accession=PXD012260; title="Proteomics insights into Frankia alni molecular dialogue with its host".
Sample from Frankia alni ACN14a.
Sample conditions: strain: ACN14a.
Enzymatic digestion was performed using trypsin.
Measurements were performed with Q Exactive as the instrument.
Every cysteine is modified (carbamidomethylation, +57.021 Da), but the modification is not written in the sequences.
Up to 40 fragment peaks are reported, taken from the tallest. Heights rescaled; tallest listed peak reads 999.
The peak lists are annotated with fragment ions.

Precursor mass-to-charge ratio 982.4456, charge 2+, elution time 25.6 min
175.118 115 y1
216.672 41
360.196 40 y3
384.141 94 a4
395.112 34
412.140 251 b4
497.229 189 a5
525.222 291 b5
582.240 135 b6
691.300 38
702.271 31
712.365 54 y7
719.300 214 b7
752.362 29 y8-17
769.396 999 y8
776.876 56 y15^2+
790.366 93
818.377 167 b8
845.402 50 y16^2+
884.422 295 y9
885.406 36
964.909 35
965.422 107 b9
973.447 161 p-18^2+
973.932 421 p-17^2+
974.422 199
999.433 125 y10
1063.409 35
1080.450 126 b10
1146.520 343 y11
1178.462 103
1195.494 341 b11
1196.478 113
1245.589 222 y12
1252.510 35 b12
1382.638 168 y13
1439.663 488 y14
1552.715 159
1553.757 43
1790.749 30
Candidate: CGGHLGHVFDDGPGPTGQR (prob. 0.99)
Molecular formula: C82H122N28O27S
Precursor mass error: +0.6 ppm
Protein: Peptide methionine sulfoxide reductase MsrB (msrB, Q0RJ96)
Residues: 115-133
Organism: Frankia alni
Residues the ladder does not order: C1-G3, P13-T16, G17-Q18